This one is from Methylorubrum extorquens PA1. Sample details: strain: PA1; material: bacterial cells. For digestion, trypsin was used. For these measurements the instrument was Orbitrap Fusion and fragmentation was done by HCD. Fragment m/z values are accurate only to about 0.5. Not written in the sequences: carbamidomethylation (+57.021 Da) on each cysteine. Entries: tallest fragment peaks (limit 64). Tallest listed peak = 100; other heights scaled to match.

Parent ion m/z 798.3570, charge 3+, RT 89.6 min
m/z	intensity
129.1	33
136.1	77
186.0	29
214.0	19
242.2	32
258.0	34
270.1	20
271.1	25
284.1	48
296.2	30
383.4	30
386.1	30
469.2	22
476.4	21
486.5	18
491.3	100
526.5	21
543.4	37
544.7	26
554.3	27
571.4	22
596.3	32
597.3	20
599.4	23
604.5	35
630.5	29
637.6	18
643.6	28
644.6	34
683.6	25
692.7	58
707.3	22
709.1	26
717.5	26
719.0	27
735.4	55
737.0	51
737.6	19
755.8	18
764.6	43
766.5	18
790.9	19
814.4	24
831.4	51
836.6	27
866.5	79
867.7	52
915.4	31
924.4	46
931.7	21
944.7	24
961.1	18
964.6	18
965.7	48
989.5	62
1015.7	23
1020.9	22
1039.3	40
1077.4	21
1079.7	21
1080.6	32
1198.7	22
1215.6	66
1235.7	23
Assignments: nothing assigned
Best candidate: unknown